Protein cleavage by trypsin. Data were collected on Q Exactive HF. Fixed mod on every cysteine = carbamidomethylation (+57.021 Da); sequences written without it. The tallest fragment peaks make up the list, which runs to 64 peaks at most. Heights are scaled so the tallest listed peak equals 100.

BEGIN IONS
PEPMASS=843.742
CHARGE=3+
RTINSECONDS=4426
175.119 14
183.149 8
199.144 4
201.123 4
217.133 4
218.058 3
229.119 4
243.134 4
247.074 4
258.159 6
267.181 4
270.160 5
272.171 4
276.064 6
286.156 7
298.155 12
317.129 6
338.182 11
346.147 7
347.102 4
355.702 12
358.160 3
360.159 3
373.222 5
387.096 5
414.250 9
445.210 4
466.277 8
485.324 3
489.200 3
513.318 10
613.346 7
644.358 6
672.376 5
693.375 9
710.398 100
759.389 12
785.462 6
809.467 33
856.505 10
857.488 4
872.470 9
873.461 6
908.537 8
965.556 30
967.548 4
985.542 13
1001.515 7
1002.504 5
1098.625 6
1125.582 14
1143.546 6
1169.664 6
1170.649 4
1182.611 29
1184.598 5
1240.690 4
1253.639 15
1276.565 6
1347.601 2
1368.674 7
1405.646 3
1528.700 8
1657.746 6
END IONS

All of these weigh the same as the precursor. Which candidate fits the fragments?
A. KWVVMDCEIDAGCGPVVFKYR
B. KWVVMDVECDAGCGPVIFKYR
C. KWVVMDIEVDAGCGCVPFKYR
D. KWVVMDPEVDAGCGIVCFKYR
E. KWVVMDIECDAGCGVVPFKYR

E, i.e. KWVVMDIECDAGCGVVPFKYR. Count of matched b and y ions: 16 for A, 8 for B, 15 for C, 10 for D and 23 for E.

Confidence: very strong, 99%
Fragment ions:
175.119	y1
199.144	internal VV
201.123	internal DI-CO
218.058	internal GC
229.119	internal DI
243.134	internal IE
247.074	internal MD
258.159	internal WV-CO
276.064	internal CD
286.156	internal WV
298.155	b2-NH3
317.129	internal CGV
338.182	y2
347.102	internal CDA
355.702	y5^2+
358.160	internal DIE
360.159	internal MDI
373.222	internal PFK
414.250	b3
445.210	internal VVMD
466.277	y3
485.324	a4
489.200	internal MDIE
513.318	b4
613.346	y4
644.358	b5
693.375	y5-NH3
710.398	y5
759.389	b6
809.467	y6
872.470	b7
908.537	y7
965.556	y8
1001.515	b8
1125.582	y9
1182.611	y10
1253.639	y11
1276.565	b10
1347.601	b11
1368.674	y12
1528.700	y13
1657.746	y14